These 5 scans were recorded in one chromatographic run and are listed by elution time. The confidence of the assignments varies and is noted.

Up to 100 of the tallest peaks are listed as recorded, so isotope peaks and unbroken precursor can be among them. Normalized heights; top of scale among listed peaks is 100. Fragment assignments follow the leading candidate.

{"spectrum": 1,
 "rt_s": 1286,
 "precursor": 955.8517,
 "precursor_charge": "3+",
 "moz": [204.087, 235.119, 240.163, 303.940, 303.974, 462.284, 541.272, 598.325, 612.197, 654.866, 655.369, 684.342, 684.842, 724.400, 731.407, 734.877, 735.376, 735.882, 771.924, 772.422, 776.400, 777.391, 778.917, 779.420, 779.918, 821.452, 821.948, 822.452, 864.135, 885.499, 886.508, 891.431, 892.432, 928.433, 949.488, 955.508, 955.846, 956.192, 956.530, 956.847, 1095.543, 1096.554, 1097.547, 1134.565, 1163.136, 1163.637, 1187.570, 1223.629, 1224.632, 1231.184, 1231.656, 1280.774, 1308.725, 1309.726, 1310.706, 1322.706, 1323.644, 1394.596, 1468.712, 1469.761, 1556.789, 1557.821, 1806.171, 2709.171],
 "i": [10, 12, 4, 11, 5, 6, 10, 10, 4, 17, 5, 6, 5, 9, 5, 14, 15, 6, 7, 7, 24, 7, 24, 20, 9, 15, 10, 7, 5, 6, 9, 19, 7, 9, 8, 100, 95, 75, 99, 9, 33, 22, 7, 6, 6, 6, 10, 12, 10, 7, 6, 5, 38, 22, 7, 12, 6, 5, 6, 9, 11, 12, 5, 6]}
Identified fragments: 1308.725 b11 | 1095.543 y9 | 778.917 y13++ | 1096.554 y9 M+1 | 1309.726 b11 M+1 | 779.420 y13++ M+1 | 654.866 b11++ | 821.452 b14++ | 1223.629 y10 | 1322.706 y11 | 235.119 int(PH) | 821.948 b14++ M+1 | 1224.632 y10 M+1 | 541.272 y4 | 598.325 b10++ | 779.918 y13++ M+2 | 724.400 b6-H2O | 772.422 b13++ M+1 | 1231.184 b21++ | 771.924 b13++ | 822.452 b14++ M+2 | 462.284 int(PHVK) | 885.499 b15++ | 655.369 b11++ M+1
Suggested sequence: KQN[+0.9840]ITRPEQVIPHVKPEKAEHQEK isolated at M+1
Certainty: 55%
Runners-up: KQ[+0.9840]NITRPEQVIPHVKPEKAEHQEK isolated at M+1 - 20%; KQNITRPEQ[+0.9840]VIPHVKPEKAEHQEK isolated at M+1 - 10%

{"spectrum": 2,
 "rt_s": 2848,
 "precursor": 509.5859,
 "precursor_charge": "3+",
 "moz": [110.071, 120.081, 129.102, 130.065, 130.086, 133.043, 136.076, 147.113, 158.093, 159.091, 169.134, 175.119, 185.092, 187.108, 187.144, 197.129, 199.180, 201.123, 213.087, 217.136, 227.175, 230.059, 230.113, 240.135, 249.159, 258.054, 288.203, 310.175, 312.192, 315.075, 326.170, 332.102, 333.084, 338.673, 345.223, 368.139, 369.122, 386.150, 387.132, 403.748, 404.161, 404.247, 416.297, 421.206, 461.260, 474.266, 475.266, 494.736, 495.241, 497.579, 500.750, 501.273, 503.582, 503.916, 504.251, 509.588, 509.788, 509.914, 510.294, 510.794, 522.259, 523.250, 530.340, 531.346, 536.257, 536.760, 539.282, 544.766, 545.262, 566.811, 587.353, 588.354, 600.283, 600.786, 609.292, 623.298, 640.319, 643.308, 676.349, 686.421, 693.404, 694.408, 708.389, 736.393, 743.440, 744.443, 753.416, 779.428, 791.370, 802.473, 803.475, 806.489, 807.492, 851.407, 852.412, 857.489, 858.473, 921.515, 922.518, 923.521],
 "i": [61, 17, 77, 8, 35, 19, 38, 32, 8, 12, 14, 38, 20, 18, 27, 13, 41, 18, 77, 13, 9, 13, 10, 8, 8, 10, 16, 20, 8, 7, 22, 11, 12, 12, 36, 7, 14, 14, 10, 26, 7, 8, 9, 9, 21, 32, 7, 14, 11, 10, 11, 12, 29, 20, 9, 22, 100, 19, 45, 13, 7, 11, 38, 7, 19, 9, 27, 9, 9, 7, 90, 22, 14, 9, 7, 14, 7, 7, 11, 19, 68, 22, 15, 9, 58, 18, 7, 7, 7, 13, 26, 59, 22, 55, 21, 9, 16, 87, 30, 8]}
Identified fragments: 129.102 y1-H2O | 110.071 immonium H | 851.407 b8 | 199.180 a2 | 136.076 immonium Y | 130.086 y1-NH3 | 147.113 y1 | 503.582 precursor-H2O+++ | 539.282 y4 | 509.588 precursor+++ | 852.412 b8 M+1 | 310.175 y2 | 503.916 precursor-H2O+++ M+1 | 536.257 b10-H2O++ | 600.283 b11-H2O++ | 623.298 b6 | 494.736 b9++ | 338.673 y5++ | 495.241 b9++ M+1 | 676.349 y5 | 504.251 precursor-H2O+++ M+2 | 421.206 y3-NH3 | 545.262 b10++ | 536.760 b10-H2O++ M+1 | 600.786 b11-H2O++ M+1 | 227.175 b2 | 522.259 y4-NH3 | 791.370 y6 | 609.292 b11++
Suggested sequence: LLGSIDIDHTQYK + an aluminium ion in place of three protons (+23.958 Da) (site open)
Certainty: 90%

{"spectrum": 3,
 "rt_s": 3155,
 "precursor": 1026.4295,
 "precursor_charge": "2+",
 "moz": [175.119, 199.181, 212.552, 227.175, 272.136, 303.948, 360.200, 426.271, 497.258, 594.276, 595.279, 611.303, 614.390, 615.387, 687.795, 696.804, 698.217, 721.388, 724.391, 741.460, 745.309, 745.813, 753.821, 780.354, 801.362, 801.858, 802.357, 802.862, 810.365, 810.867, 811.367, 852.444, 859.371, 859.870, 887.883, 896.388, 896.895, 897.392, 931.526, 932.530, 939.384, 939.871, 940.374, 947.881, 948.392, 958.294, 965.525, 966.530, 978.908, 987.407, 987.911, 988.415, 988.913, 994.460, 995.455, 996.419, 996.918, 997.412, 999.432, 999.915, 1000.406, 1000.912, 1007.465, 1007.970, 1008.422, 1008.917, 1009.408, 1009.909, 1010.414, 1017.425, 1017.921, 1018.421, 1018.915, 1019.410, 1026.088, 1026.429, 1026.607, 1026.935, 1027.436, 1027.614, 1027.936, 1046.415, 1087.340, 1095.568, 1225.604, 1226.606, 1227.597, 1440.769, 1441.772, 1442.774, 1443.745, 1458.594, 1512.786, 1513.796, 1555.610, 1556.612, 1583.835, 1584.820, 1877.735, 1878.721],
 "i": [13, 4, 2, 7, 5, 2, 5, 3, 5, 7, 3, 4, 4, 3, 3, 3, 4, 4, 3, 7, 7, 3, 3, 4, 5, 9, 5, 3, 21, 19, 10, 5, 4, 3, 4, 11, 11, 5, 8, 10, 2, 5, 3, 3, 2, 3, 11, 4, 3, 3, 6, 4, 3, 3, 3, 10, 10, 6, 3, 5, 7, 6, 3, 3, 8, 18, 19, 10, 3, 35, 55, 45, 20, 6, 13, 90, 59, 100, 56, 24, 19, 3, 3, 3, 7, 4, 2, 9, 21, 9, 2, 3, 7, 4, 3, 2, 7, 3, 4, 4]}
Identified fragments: none made
Suggested sequence: unknown

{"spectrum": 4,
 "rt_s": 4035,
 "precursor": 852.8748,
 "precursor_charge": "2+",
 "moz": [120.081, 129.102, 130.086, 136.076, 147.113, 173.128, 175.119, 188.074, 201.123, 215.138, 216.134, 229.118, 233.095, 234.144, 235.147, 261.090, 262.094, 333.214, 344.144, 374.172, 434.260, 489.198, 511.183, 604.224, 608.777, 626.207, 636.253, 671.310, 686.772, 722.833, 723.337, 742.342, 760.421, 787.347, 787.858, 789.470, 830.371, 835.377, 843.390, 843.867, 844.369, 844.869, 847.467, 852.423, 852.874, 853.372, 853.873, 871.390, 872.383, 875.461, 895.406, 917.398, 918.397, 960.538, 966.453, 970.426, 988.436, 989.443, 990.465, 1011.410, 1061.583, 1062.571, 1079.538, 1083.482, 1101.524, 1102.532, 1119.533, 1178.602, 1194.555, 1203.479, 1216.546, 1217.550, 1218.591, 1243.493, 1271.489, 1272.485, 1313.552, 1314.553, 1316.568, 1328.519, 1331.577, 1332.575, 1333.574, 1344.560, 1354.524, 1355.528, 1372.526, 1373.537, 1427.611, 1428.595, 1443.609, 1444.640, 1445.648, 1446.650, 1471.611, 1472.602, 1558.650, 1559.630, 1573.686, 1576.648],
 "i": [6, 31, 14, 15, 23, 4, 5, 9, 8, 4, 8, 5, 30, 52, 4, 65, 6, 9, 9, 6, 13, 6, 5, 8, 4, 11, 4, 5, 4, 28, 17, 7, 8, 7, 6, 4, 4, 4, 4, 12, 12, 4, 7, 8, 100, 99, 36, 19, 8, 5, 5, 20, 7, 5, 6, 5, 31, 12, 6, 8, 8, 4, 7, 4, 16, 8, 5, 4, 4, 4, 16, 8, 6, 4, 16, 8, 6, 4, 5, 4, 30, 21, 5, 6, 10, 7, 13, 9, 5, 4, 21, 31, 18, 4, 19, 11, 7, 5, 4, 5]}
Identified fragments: 852.874 precursor++ | 853.372 precursor++ M+1 | 261.090 b2 | 234.144 y2 | 853.873 precursor++ M+2 | 1444.640 y13 | 129.102 y1-H2O | 1331.577 y12 | 233.095 a2 | 722.833 y13++ | 147.113 y1 | 1443.609 a13 | 1332.575 y12 M+1 | 1471.611 b13 | 1445.648 y13 M+1 | 723.337 y13++ M+1 | 1271.489 b11 | 1216.546 y11 | 130.086 y1-NH3 | 434.260 y4 | 1372.526 b12 | 844.369 precursor-H2O++ M+1 | 843.867 precursor-H2O++ | 1472.602 b13 M+1 | 626.207 b5 | 1354.524 b12-H2O | 333.214 y3 | 1373.537 b12 M+1 | 201.123 int(TV) | 216.134 y2-H2O | 1217.550 y11 M+1 | 1011.410 b9 | 1272.485 b11 M+1 | 787.347 y14++ | 1355.528 b12-H2O M+1 | 1558.650 b14 | 1079.538 y10 | 374.172 b3 | 966.453 y9 | 1313.552 y12-H2O | 262.094 b2 M+1 | 489.198 b4 | 229.118 int(ID) | 895.406 y8 | 1427.611 y13-NH3 | 1333.574 y12 M+2 | 173.128 int(TV-CO) | 1446.650 y13 M+2 | 235.147 y2 M+1 | 608.777 y11++ | 1314.553 y12-H2O M+1 | 1243.493 a11 | 844.869 precursor-H2O++ M+2 | 1573.686 y14
Suggested sequence: MEIDDLASNMETVSK with a sodium ion in place of a proton (+21.982 Da); the site is not settled
Certainty: 90%

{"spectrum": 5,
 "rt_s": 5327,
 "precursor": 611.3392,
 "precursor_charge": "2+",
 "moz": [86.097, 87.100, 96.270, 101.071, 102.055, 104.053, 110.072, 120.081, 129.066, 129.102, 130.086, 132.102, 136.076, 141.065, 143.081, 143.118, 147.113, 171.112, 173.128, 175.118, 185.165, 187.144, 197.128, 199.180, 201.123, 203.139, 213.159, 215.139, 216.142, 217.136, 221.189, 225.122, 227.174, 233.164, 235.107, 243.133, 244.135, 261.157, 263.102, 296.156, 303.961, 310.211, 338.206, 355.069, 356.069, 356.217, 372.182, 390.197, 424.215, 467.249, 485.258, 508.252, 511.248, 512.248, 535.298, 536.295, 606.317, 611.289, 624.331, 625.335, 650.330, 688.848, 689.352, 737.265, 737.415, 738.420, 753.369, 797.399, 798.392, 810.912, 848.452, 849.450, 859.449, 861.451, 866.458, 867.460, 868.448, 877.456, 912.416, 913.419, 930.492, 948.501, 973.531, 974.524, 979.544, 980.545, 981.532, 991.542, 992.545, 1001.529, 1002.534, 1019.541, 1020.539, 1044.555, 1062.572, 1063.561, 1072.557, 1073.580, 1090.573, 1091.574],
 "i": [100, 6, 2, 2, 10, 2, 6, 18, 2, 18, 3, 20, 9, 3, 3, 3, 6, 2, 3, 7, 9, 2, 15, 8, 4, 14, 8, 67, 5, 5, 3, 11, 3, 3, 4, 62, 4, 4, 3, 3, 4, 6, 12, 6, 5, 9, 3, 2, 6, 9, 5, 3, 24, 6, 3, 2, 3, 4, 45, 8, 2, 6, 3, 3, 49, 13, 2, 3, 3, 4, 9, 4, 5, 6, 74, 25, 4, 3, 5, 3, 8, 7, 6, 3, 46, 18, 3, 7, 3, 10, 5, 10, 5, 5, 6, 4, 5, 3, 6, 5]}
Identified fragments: none made
Suggested sequence: unidentified

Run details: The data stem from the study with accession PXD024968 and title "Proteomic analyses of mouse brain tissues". Source species: Mus musculus. The peptides result from digestion with trypsin. Note that the data were acquired on Q Exactive HF with HCD fragmentation.